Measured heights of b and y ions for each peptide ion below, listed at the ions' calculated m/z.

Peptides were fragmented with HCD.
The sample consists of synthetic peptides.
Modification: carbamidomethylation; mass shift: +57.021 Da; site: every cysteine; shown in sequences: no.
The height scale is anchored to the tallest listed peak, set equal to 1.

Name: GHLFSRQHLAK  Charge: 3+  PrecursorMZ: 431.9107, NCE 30
(147.11 0.54) y1
(195.09 1.00) b2
(218.15 0.36) y2
(308.17 0.19) b3
(331.23 0.08) y3
(413.72 0.03) b7 2+
(482.25 0.52) b8 2+
(493.78 0.36) y8 2+
(538.79 0.12) b9 2+
(550.32 0.87) y9 2+
(574.31 0.13) b10 2+
(826.43 0.08) b7
(839.48 0.03) y7
(963.49 0.09) b8

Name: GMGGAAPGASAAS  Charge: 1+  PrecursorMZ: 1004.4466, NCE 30
(445.19 0.07) b6
(560.27 1.00) y7
(599.26 0.04) b8
(631.30 0.14) y8
(670.30 0.09) b9
(757.33 0.07) b10
(828.37 0.08) b11
(899.40 0.04) b12

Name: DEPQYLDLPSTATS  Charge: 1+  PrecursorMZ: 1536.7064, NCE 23
(470.19 0.01) b4
(563.27 0.70) y6
(633.25 0.05) b5
(676.35 0.17) y7
(746.34 0.11) b6
(791.38 0.07) y8
(861.36 0.12) b7
(904.46 0.07) y9
(974.45 1.00) b8
(1067.53 0.05) y10
(1071.50 0.04) b9
(1158.53 0.03) b10
(1259.58 0.07) b11
(1292.64 0.22) y12
(1330.62 0.12) b12
(1431.66 0.06) b13

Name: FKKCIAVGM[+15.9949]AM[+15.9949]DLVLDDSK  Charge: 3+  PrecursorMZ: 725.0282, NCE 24
(147.11 0.46) y1
(234.14 1.00) y2
(276.17 0.17) b2
(349.17 0.34) y3
(374.71 0.12) b6 2+
(424.25 0.34) b7 2+
(464.20 0.39) y4
(526.25 0.12) y9 2+
(561.79 0.41) b10 2+
(577.28 0.95) y5
(635.31 0.29) b11 2+
(663.80 0.56) y12 2+
(676.35 0.85) y6
(677.38 0.24) b5
(692.82 0.78) b12 2+
(713.33 0.73) y13 2+
(748.42 0.32) b6
(748.85 0.24) y14 2+
(749.37 0.39) b13 2+
(789.44 0.39) y7
(798.90 0.51) b14 2+
(847.49 0.71) b7
(855.44 0.17) b15 2+
(904.46 0.63) y8
(912.96 0.20) b16 2+
(949.46 0.88) y17 2+
(970.47 0.85) b17 2+
(1013.99 0.22) b18 2+
(1051.50 0.41) y9
(1122.53 0.29) y10
(1326.59 0.22) y12

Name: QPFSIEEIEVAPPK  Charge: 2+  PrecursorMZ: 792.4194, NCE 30
(147.11 0.03) y1
(226.12 0.01) b2
(244.17 0.11) y2
(341.22 1.00) y3
(373.19 0.02) b3
(412.26 0.16) y4
(511.32 0.04) y5
(640.37 0.07) y6
(679.86 0.04) y12 2+
(728.39 0.02) y13 2+
(753.45 0.08) y7
(882.49 0.14) y8
(1011.54 0.41) y9
(1124.62 0.10) y10
(1211.65 0.09) y11
(1358.72 0.07) y12